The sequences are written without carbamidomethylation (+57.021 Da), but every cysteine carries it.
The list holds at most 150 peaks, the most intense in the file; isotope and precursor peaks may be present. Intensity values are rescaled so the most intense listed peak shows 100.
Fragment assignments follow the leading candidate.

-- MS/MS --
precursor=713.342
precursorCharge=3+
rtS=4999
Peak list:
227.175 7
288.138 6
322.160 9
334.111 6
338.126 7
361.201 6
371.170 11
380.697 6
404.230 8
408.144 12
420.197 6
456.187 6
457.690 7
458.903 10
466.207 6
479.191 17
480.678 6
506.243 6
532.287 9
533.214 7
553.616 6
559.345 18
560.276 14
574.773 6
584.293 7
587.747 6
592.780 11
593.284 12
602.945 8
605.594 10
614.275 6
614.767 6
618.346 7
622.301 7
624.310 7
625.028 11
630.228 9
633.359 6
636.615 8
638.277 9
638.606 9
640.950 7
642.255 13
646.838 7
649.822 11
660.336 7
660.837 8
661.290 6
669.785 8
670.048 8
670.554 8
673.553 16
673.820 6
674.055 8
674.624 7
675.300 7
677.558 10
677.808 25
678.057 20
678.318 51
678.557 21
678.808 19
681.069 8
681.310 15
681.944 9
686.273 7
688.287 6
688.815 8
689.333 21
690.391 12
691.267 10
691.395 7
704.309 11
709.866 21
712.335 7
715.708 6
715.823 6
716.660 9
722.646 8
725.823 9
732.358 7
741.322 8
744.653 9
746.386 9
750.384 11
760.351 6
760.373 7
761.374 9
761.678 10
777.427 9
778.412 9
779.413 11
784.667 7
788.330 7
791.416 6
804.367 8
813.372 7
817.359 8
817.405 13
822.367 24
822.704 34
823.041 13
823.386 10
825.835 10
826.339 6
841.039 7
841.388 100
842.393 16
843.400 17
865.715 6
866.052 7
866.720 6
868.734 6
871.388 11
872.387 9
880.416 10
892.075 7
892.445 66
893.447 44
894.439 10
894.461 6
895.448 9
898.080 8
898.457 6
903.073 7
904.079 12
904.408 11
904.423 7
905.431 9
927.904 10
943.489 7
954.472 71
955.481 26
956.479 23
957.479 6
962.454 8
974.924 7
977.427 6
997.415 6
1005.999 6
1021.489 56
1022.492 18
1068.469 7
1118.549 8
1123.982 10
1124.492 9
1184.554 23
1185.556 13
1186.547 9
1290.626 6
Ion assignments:
  559.345 y5
  690.391 y6 +M
  777.427 y7 +S
  892.445 y8 +D
  1021.489 y9 +E
  1184.554 y10 +Y
  592.780 y10++
  678.318 b5
  841.388 b6 +Y
  954.472 b7 +I
  681.310 b10++ +YED
  380.697 y7-NH3++
  661.290 b5-NH3
  823.386 b6-H2O
  715.823 b11-H2O++
  408.144 YED internal
  479.191 YWE internal
  642.255 YWEY internal
  593.284 y10++ 13C
  691.395 y6 13C
  842.393 b6 13C
  843.400 b6 13C2
  893.447 y8 13C
  955.481 b7 13C
  956.479 b7 13C2
  957.479 b7 13C3
  1022.492 y9 13C
  1185.556 y10 13C
Likeliest peptide: AKYWEYIYEDSMDLIAK
Conf.: near certain
Other candidates: -
Mods: none | Molecular formula: C100H144N20O30S | Theoretical neutral mass: 2137.0078 Da | Intensity explained: 38% | Cleavages seen: 8 of 16 | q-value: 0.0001 | Measured neutral mass: 2137.004 Da

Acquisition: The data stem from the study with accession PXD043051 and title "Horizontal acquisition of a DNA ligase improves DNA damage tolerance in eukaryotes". Sample from Adineta vaga. Conditions of this sample: material: whole animal soluble protein extract. enzyme=trypsin. Mass spectrometer: timsTOF Pro.